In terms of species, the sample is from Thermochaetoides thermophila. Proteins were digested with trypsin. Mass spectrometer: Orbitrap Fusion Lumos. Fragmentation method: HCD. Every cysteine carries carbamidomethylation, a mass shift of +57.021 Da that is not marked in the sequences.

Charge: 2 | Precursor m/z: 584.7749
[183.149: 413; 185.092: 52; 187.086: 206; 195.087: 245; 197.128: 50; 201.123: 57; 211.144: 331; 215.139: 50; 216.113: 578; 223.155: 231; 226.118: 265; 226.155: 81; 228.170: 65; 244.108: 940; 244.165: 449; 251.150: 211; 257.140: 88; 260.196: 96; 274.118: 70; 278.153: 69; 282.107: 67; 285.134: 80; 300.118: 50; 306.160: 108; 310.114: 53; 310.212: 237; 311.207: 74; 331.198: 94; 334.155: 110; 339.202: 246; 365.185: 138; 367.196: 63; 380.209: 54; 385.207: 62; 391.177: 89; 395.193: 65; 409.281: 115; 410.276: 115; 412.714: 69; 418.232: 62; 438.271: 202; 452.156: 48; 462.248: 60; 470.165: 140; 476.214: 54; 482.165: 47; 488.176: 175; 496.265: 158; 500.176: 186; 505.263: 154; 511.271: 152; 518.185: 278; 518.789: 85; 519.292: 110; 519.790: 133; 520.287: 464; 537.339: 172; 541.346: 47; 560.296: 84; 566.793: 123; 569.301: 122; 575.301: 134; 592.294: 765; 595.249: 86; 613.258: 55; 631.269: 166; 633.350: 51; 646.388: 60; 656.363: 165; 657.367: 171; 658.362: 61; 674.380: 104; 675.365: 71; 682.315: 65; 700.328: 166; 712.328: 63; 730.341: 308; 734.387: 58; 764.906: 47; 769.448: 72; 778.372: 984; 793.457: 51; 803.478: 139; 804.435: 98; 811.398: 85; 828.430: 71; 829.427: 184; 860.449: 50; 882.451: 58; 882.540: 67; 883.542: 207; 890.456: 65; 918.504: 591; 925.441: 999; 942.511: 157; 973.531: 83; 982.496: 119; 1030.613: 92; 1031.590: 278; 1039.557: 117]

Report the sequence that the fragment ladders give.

A precursor at m/z 584.7749 with charge 2+ means a neutral mass of 1167.535 Da.

The y ions, taken from the C-terminus, build up from water plus a proton (19.018):
y2 244.165: +225.147 = a gap, perhaps K + P
y3 331.198: +87.033 = S
y4 418.232: +87.034 = S
y5 505.263: +87.031 = S
y6 592.294: +87.031 = S
y7 778.372: +186.078 = W
y8 925.441: +147.069 = F
Spacing between the final y ion and MH+: 243.10 = a gap, perhaps D + Q, or E + N, or G + W

For the b series, read from the N-terminus and start from a proton (1.007):
b2 244.108: +243.101 = a gap, perhaps D + Q, or E + N, or G + W
b3 391.177: +147.069 = F

What the steps support is [243.101]FWSSSS[225.147]; they leave the rest open.

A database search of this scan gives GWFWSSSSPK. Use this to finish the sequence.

243.101 = GW (calculated 243.101)
225.147 = PK (calculated 225.148)
Calculated mass 1167.535 Da; observed 1167.535 Da.

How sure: near certain
What each peak is: {"y2": 244.165, "y3": 331.198, "y4": 418.232, "y5": 505.263, "y6": 592.294, "y7": 778.372, "y8": 925.441, "b2": 244.108, "b3": 391.177, "y2-18": 226.155, "a2": 216.113}
Another precursor seems to contribute: HLDGLLPFTR, charge 2, m/z 584.83; its peaks: b2 251.150, y4 520.287, y7 803.478, y8 918.504, y9 1031.590